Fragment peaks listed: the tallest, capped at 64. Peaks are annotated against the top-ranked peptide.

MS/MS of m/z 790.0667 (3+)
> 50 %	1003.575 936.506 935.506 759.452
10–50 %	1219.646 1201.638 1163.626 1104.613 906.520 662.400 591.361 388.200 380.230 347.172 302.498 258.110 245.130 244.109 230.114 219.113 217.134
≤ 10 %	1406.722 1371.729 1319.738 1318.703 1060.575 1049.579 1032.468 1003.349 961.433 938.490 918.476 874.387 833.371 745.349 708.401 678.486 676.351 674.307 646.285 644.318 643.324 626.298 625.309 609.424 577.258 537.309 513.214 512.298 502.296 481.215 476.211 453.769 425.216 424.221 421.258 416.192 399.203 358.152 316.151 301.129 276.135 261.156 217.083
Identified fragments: 421.26 -> y3 +FVR, 591.36 -> y5 +GI, 662.40 -> y6 +A, 759.45 -> y7 +P, 380.23 -> y7++, 906.52 -> y8 +F, 453.77 -> y8++, 1003.58 -> y9 +P, 502.30 -> y9++, 1104.61 -> y10 +T, 1219.65 -> y11 +D, 1318.70 -> y12 +V, 219.11 -> b2 +AF, 347.17 -> b3 +Q, 476.21 -> b4 +E, 577.26 -> b5 +T, 1201.64 -> y11-H2O, 1371.73 -> y13-H2O, 938.49 -> y18-NH3++, 646.29 -> b6-H2O, 745.35 -> b7-H2O, 874.39 -> b8-H2O, 961.43 -> b9-H2O, 1032.47 -> b10-H2O, 217.08 -> int(ES), 217.13 -> int(PF-CO), 230.11 -> int(QE-CO), 245.13 -> int(PF), 258.11 -> int(QE), 276.14 -> int(FQ), 316.15 -> int(SVE)
Plausible peptides:
#1 AFQETSVESAVDTPFPAGIFVR: 0.99
Modifications: none
Monoisotopic mass: 2367.1747 Da
Precursor mass error: +1.5 ppm
Cleavages seen: 13 of 21
Source protein: Retinoic acid receptor responder protein 2 (RARRES2, Q99969)
Position in protein: 46-67
Residues the ladder does not order: A1-F2, S6-A10, G18-I19, F20-R22

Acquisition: Sample source (organism): Homo sapiens. Sample conditions: method: label-free LC-MS/MS, Q Exactive HF-X. The protease here was trypsin. Fragmentation was carried out by HCD.